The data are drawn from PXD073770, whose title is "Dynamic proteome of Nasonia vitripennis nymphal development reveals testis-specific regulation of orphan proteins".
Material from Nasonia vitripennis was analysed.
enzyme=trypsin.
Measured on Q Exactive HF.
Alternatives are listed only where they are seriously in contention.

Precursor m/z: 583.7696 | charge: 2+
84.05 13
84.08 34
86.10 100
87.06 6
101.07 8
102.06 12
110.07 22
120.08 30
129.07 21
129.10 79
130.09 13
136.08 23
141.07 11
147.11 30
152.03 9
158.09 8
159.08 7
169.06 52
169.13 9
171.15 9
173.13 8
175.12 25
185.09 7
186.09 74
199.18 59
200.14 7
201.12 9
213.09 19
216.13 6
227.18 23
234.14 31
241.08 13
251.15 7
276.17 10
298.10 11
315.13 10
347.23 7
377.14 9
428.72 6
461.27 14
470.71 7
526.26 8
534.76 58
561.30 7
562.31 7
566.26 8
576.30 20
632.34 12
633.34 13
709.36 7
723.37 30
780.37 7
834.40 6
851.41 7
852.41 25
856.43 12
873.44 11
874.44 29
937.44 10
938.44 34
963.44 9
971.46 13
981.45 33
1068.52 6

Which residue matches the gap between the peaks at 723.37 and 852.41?
The match is glutamate (E): gap 129.04, residue mass 129.04.

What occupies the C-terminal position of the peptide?
Lysine, i.e. K.

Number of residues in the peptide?
A total of 10 residues.

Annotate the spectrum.
86.10 imm L/I | 129.10 y1-H2O | 186.09 b2 | 169.06 b2-NH3 | 84.08 imm K-NH3 | 981.45 y8 | 234.14 y2 | 120.08 imm F | 723.37 y6 | 147.11 y1 | 852.41 y7 | 576.30 y5 | 461.27 y4 | 130.09 y1-NH3 | 84.05 imm E-H2O | 102.06 imm E | 298.10 b3-NH3 | 315.13 b3 | 201.12 int IS | 963.44 y8-H2O | 377.14 int FDN | 101.07 imm Q | 173.13 int IS-CO | 158.09 a2 | 347.23 y3 | 834.40 y7-H2O | 87.06 imm N | 216.13 y2-H2O

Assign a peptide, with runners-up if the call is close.
GQEEFDNISK, 0.99

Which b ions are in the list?
b2 and b3.

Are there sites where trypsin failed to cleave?
Missed sites: 0.

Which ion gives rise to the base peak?
It is imm L/I at m/z 86.10: the immonium ion of leucine or isoleucine.

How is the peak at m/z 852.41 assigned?
Ion y7 is the peak at m/z 852.41: the last 7 residues (EFDNISK), charge 1+.